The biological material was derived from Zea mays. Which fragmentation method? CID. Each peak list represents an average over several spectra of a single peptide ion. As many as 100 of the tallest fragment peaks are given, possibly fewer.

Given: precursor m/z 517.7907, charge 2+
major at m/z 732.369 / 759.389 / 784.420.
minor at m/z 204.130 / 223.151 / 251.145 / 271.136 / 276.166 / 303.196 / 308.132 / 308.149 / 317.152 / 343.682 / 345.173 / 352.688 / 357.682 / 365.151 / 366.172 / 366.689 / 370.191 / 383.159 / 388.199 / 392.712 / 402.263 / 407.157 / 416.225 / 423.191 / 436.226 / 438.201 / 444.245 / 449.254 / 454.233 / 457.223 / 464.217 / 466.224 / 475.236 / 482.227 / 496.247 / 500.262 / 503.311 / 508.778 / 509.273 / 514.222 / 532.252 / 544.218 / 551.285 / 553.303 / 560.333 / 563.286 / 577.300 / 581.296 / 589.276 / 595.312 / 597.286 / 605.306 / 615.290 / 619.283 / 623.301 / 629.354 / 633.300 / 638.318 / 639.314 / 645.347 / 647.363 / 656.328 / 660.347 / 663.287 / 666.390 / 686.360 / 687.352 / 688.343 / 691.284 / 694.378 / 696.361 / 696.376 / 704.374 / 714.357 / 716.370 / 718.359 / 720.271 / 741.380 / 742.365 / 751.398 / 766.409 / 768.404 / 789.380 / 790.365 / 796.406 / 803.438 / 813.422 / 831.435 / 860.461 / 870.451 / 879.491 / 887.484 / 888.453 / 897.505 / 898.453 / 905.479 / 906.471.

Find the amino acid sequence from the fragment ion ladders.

Charge 2+ and m/z 517.7907 put the neutral mass of the precursor at 1033.567 Da.

y series (read from the C-terminus; start 19.018, water plus a proton):
y2 204.130: +185.112 = a gap that could be G + K
y3 303.196: +99.066 = V
y4 402.263: +99.067 = V
y5 503.311: +101.048 = T
y6 560.333: +57.022 = G
y7 647.363: +87.030 = S
y8 784.420: +137.057 = H
y9 897.505: +113.085 = L/I
MH+ exceeds the last y ion by 137.07, corresponding to H

Here is the b series, read from the N-terminus and starting from a proton (1.007):
b2 251.145: +250.138 = a gap that could be H + L/I
b3 388.199: +137.054 = H
b4 475.236: +87.037 = S
b5 532.252: +57.016 = G
b6 633.300: +101.048 = T
b7 732.369: +99.069 = V
b8 831.435: +99.066 = V
b9 888.453: +57.018 = G
What remains between the final b ion and the whole peptide (MH+, less water)? 128.11 = K

So the match is HIHSGTVVGK, and its mass works out to 1033.567 Da. Telling L from I takes more than these masses.

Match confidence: secure, 99%
Fragment matches:
- 204.13: y(2)
- 223.15: a(2)
- 251.15: b(2)
- 303.20: y(3)
- 308.15: b(6)-H2O^2
- 317.15: b(6)^2
- 345.17: int SGTV
- 357.68: b(7)-H2O^2
- 366.69: b(7)^2
- 370.19: b(3)-H2O
- 383.16: int HSGT
- 388.20: b(3)
- 392.71: y(8)^2
- 402.26: y(4)
- 416.23: b(8)^2
- 449.25: y(9)^2
- 457.22: b(4)-H2O
- 475.24: b(4)
- 503.31: y(5)
- 508.78: precursor-H2O^2
- 509.27: precursor-NH3^2
- 532.25: b(5)
- 560.33: y(6)
- 605.31: a(6)
- 615.29: b(6)-H2O
- 629.35: y(7)-H2O
- 633.30: b(6)
- 647.36: y(7)
- 704.37: a(7)
- 714.36: b(7)-H2O
- 732.37: b(7)
- 766.41: y(8)-H2O
- 784.42: y(8)
- 803.44: a(8)
- 813.42: b(8)-H2O
- 831.44: b(8)
- 860.46: a(9)
- 870.45: b(9)-H2O
- 879.49: y(9)-H2O
- 888.45: b(9)
- 897.51: y(9)